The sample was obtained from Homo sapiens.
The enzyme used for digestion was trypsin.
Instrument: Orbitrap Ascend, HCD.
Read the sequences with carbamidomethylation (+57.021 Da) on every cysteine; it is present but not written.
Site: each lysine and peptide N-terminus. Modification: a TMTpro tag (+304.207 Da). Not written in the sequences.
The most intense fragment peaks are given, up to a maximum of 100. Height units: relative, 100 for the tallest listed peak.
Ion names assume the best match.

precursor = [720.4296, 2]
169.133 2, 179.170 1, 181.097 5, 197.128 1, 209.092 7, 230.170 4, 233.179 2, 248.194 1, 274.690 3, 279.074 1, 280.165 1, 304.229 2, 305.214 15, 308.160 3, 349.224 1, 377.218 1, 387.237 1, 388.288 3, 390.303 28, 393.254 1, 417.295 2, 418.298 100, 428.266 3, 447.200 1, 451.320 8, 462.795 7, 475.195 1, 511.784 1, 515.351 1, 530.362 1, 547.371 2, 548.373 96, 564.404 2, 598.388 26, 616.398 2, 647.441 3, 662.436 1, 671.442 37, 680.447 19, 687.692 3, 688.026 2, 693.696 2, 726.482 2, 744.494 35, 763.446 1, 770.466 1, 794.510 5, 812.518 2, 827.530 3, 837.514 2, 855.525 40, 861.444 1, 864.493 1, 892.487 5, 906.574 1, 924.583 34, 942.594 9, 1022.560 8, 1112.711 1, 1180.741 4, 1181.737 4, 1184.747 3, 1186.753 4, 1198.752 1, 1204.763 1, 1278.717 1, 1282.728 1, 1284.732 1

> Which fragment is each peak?
451.32 y1, 548.37 y2, 647.44 y3, 744.49 y4, 1022.56 y6, 511.78 y6²⁺, 418.30 b1, 515.35 b2, 892.49 b5, 530.36 y2-H2O, 726.48 y4-H2O, 827.53 y5-H3PO4, 924.58 y6-H3PO4, 462.80 y6-H3PO4²⁺, 598.39 b3-H3PO4, 794.51 b5-H3PO4, 390.30 a1, 864.49 a5, 671.44 parent-H3PO4²⁺, 169.13 internal PV-CO, 197.13 internal PV, 279.07 internal PT[+79.9663], 475.20 internal PT[+79.9663]PV, 305.21 intact tag

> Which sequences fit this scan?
{"IPT[+79.9663]PVPK": "99%"}

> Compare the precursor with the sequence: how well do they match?
The deviation from the calculated m/z of 720.4296 is 0.0 ppm.

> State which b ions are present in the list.
b1, b2 and b5.

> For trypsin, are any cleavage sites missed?
No missed cleavages.